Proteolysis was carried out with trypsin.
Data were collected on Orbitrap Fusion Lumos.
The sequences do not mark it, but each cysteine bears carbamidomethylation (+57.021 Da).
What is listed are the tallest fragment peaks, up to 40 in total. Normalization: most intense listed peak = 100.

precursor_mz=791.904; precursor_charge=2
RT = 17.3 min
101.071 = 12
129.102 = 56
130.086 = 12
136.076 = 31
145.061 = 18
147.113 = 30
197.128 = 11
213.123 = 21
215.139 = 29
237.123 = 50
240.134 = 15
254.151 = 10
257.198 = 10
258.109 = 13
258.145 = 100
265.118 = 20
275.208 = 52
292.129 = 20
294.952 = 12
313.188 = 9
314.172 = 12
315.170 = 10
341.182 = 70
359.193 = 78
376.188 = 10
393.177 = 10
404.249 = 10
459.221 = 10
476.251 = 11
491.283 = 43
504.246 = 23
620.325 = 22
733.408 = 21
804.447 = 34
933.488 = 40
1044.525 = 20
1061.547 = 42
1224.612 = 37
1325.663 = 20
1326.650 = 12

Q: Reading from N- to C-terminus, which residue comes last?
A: Lysine, i.e. K.

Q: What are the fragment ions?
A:
147.113,y1 +K
275.208,y2 +K
404.249,y3 +E
491.283,y4 +S
620.325,y5 +E
733.408,y6 +L
804.447,y7 +A
933.488,y8 +E
1061.547,y9 +Q
1224.612,y10 +Y
1325.663,y11 +T
145.061,b2 +SG
258.145,b3 +L
359.193,b4 +T
129.102,y1-H2O
130.086,y1-NH3
257.198,y2-H2O
1044.525,y9-NH3
240.134,b3-H2O
341.182,b4-H2O
504.246,b5-H2O
197.128,internal LT-H2O
215.139,internal LT
237.123,internal TY-CO
258.109,internal QE
265.118,internal TY
292.129,internal YQ
314.172,internal EAL
393.177,internal TYQ
101.071,Q immonium
136.076,Y immonium

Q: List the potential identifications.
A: SGLTYQEALESEKK
Estimated confidence: 0.99

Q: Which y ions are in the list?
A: y1, y2, y3, y4, y5, y6, y7, y8, y9, y10 and y11.

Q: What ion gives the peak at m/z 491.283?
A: Peak at m/z 491.283, assigned y4: the last 4 residues (SEKK), charge 1+.